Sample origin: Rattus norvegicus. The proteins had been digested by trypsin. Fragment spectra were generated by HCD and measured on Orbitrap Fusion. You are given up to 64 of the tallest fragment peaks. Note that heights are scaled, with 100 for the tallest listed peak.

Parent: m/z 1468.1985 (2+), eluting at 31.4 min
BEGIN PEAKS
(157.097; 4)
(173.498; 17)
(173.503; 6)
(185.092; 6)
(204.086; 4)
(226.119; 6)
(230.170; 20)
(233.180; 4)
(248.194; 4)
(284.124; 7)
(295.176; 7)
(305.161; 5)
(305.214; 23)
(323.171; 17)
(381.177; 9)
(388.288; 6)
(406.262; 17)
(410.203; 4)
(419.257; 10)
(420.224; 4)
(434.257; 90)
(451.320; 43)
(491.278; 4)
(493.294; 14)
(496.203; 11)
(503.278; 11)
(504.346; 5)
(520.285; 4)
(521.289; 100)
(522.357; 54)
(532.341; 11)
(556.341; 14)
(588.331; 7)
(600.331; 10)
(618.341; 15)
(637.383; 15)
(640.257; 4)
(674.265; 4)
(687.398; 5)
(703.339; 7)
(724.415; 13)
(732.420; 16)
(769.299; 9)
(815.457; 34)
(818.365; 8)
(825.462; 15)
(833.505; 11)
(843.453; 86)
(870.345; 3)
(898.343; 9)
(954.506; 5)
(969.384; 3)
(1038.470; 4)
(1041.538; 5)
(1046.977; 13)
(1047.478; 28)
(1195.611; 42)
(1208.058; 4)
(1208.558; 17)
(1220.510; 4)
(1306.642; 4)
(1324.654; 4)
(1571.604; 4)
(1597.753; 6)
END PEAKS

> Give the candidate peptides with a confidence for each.
(+304.21)-ESPPQPPADDGSEEPGSETSDAK(+304.21)
P(correct): 0.99

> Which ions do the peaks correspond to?
157.097,internal SP-CO
185.092,internal SP
226.119,internal PQ
284.124,internal PAD
305.214,intact tag
323.171,internal PPQ
381.177,internal PPAD
406.262,a1
410.203,internal SPPQ
420.224,internal PPQP
434.257,b1
451.320,y1
493.294,a2
496.203,internal PPADD
503.278,b2-H2O
504.346,y2-H2O
521.289,b2
522.357,y2
600.331,b3-H2O
618.341,b3
637.383,y3
724.415,y4
815.457,a5
825.462,y5
843.453,b5
954.506,y6
1038.470,y18-NH3++
1041.538,y7
1046.977,y18++
1047.478,y18++ M+1
1195.611,y9
1208.058,y21++
1306.642,y10-H2O
1324.654,y10
1597.753,y13

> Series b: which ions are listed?
b1, b2, b3 and b5.

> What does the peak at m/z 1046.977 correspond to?
The ion observed at m/z 1046.977 is y18++. It represents the last 18 residues (PPADDGSEEPGSETSDAK), charge 2+.

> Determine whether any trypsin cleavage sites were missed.
No, none.

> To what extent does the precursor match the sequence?
Computed m/z 1468.2005, giving -1.3 ppm error.